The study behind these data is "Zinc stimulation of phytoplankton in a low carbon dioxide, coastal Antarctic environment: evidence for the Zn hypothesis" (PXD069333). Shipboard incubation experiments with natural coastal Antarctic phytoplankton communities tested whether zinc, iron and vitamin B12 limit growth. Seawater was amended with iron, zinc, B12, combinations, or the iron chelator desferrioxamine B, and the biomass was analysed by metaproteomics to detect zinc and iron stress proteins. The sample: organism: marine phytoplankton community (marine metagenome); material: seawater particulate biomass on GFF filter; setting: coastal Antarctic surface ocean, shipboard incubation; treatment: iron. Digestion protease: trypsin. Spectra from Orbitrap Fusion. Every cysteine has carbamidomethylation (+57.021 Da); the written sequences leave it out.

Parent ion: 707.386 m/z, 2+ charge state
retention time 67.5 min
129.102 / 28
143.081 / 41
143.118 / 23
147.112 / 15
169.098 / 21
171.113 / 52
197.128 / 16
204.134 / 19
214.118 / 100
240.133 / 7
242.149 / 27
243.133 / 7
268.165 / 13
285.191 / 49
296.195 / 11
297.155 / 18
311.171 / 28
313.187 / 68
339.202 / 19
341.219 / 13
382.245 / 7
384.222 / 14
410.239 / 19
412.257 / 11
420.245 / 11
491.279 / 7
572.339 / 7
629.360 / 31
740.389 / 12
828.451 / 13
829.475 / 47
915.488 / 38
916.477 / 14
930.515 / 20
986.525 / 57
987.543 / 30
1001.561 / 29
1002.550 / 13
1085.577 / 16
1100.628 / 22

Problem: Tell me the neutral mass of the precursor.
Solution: Take the m/z, subtract 1.00728, multiply what remains by 2, and you get 1412.757 Da.

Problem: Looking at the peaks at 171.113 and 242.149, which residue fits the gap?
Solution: The gap comes to 71.036. The residue that fits is alanine (A), residue mass 71.037.

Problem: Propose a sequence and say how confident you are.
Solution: LGASVASAQGPTGLGK (confidence 0.90)

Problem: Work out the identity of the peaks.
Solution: 129.102 -> y1-H2O, 143.118 -> a2, 147.112 -> y1, 171.113 -> b2, 204.134 -> y2, 242.149 -> b3, 311.171 -> b4-H2O, 410.239 -> b5-H2O, 572.339 -> y6, 629.360 -> y7, 740.389 -> y8-NH3, 828.451 -> y9, 915.488 -> y10, 986.525 -> y11

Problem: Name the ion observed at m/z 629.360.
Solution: The peak at m/z 629.360 comes from y7, that is, the last 7 residues (GPTGLGK), charge 1+.

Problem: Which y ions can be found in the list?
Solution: y1, y2, y6, y7, y9, y10 and y11.